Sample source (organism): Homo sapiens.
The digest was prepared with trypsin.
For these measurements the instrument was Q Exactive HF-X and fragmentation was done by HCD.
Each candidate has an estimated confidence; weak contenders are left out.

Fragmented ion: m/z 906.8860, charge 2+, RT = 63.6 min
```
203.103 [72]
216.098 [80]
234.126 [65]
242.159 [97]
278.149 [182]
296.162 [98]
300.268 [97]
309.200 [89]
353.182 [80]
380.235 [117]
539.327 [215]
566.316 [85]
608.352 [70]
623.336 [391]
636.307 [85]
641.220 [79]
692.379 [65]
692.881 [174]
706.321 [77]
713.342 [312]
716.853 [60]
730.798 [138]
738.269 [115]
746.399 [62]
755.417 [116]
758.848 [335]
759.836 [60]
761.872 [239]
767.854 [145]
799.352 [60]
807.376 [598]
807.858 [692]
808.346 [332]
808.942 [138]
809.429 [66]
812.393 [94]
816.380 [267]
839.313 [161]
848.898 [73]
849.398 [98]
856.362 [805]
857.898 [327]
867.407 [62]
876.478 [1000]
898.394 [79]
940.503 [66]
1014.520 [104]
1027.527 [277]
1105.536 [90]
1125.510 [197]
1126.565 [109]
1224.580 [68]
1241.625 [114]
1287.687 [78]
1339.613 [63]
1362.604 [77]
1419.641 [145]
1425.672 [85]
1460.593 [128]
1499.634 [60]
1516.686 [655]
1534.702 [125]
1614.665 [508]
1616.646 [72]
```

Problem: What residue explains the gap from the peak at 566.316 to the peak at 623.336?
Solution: They sit 57.020 apart, and that matches glycine (G) (residue mass 57.021).

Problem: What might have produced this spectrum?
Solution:
  TPPGPC(+57.02)C(+57.02)S(+79.97)PGVGWAQR(+6.02) (secure)

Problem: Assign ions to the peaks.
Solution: 278.149 [b(3)-H2O]; 296.162 [b(3)]; 309.200 [y(2)]; 353.182 [b(4)]; 380.235 [y(3)]; 566.316 [y(4)]; 623.336 [y(5)]; 730.798 [y(12)²⁺]; 758.848 [y(14)-H3PO4²⁺]; 807.376 [y(15)-H3PO4²⁺]; 839.313 [b(8)-H3PO4]; 856.362 [y(15)²⁺]; 857.898 [precursor-H3PO4²⁺]; 876.478 [y(8)]; 1105.536 [y(10)-H3PO4]; 1362.604 [y(12)-H3PO4]; 1419.641 [y(13)-H3PO4]; 1460.593 [y(12)]; 1516.686 [y(14)-H3PO4]; 1614.665 [y(14)]

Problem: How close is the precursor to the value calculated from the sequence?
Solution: The expected m/z is 906.8863, making the error -0.3 ppm.